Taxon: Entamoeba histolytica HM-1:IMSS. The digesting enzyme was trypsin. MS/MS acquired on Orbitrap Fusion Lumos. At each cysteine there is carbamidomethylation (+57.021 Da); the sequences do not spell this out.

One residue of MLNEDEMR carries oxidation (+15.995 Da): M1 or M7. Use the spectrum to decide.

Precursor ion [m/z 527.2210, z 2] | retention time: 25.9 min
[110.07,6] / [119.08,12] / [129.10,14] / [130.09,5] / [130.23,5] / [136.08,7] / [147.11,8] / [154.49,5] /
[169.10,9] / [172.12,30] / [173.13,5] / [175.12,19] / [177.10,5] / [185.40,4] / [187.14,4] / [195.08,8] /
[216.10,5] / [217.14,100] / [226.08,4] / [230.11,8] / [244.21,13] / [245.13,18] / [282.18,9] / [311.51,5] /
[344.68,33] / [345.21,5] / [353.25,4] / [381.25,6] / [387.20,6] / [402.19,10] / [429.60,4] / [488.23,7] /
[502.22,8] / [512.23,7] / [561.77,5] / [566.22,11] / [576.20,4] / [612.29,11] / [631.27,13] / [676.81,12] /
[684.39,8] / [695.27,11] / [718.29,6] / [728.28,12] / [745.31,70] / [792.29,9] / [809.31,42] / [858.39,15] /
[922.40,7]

Placement on M7 fits b2 at 245.13, y4 at 566.22 and y6 at 809.31; placement on M1 does not. The modified residue is M7: MLNEDEM(+15.99)R.

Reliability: high
Fragment ions: y1 175.12, y4 566.22, y5 695.27, y6 809.31, y7 922.40, b2 245.13, b4 488.23, y3-64 387.20, y4-64 502.22, y5-64 631.27, y6-64 745.31, y6-17 792.29, y7-64 858.39, a2 217.14